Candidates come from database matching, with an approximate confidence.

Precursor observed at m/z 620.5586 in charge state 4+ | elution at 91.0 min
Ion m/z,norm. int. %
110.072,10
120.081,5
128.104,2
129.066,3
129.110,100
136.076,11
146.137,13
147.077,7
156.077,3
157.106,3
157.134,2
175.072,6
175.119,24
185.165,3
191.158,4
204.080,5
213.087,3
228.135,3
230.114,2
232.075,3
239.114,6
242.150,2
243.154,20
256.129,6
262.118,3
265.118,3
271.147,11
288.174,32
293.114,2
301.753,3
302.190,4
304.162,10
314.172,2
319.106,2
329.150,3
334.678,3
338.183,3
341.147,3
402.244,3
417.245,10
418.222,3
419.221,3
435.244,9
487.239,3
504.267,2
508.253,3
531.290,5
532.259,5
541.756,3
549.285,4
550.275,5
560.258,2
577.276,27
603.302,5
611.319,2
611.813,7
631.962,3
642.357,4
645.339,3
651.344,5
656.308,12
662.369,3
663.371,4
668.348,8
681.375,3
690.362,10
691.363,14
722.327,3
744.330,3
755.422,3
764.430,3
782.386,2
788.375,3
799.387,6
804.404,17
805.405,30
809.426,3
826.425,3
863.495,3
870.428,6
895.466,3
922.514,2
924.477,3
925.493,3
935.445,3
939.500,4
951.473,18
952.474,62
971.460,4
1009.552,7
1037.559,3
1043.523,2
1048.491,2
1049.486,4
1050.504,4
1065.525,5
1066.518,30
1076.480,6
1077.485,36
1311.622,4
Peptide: SSVLVTHAELMPDQTAMHEVQR, confident, 99%
Chemical formula: C104H171N31O35S2
Precursor mass error: +2.3 ppm
Cleavages seen: 12 of 21
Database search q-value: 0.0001
Species: Homo sapiens
Neutral mass: 2478.205 Da
Labelled peaks:
110.072: imm. H
147.077: a2
175.072: b2
175.119: y1
256.129: b3-H2O
334.678: y5++
402.244: y3
531.290: y4
541.756: y9-NH3++
550.275: y9++
656.308: y11++
668.348: y5
799.387: y6
805.405: b15++
870.428: y7
924.477: b9
971.460: y8
1037.559: b10
1311.622: y11

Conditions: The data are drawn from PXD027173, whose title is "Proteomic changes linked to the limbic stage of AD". Organism of origin: Homo sapiens. Sample conditions: material: brain tissue, entorhinal cortex; clinical group: Alzheimer's disease (Braak stage III-IV); extract: NAS-d3 chemical acetylation, unenriched peptides (global proteome and acetylome). Proteins were digested with trypsin. Recorded with HCD fragmentation (instrument: Q Exactive HF).